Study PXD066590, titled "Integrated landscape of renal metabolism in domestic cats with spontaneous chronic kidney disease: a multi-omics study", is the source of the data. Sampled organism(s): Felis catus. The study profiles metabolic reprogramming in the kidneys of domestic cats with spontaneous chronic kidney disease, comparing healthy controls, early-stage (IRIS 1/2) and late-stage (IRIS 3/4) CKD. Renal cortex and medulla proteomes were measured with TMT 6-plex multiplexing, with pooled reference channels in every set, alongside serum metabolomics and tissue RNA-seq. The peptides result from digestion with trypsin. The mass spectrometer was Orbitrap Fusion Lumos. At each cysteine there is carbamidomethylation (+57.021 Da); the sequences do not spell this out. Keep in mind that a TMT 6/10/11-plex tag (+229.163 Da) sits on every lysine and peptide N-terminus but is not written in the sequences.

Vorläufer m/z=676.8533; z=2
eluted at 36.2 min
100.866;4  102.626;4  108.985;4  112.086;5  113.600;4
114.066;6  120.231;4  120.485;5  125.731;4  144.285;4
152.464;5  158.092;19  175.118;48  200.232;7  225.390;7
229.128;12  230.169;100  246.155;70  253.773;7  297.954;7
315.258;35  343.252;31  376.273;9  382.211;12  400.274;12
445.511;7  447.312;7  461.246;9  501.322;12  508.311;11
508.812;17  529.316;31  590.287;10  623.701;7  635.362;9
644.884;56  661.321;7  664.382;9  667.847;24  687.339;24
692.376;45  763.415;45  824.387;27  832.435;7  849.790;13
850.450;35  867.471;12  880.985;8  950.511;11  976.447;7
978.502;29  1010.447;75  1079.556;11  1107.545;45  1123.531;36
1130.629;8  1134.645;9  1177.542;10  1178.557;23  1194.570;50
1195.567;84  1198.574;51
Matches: {"LGEYASQEAR": "99%"}
Modified residues: only the fixed ones | Molecular formula: C55[13C]4H94N15[15N]O20 | Calculated mass: 1351.6935 Da | Precursor error: -1.1 ppm | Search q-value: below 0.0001 | From protein: C4a anaphylatoxin (A0ABI7YU38)
What each peak is:
ion	m/z
cleaved tag	230.17
y9	1010.45
y2	246.16
y1	175.12
b5	763.42
b4	692.38
b8	1107.55
b6	850.45
a1	315.26
b3	529.32
b1	343.25
b7	978.50
y7	824.39
p-H2O^2+	667.85
y1-NH3	158.09
a3	501.32
y2-NH3	229.13
b2	400.27
a8	1079.56
a7	950.51
y5	590.29
a4	664.38
b6-H2O	832.44
y6	661.32
imm. R-NH3	112.09